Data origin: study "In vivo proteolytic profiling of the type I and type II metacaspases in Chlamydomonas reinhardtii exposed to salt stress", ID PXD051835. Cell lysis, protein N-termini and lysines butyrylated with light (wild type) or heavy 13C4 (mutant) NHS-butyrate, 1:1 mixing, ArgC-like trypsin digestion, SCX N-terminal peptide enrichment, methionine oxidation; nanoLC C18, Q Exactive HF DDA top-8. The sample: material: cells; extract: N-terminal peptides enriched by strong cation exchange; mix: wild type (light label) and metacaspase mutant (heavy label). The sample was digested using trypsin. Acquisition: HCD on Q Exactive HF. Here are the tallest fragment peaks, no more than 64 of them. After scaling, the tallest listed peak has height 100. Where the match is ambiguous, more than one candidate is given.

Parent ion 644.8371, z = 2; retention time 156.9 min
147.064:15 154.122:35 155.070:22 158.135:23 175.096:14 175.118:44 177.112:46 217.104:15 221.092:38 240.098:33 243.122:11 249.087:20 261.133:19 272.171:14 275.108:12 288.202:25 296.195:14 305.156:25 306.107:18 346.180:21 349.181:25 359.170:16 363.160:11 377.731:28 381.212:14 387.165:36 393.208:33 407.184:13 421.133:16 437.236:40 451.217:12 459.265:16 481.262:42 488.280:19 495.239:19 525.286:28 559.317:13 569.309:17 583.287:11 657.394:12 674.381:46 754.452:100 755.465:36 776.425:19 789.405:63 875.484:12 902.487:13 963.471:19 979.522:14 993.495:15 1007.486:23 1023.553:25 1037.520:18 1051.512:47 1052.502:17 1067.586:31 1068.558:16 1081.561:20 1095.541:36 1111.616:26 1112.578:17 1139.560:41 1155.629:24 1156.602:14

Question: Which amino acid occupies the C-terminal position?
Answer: Arginine (R)

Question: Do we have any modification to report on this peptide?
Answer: Reportable modification: yes; cyclisation to pyroglutamate on the N-terminus.

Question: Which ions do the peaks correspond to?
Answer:
ion	m/z
y1	175.118
y2	288.202
y4	488.280
y6	674.381
y7	789.405
y8	902.487
y9²⁺	525.286
b2	240.098
b3	387.165
a3	359.170

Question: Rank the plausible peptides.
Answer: [-17.0265]-QQFLDSVAELR - strong, 90%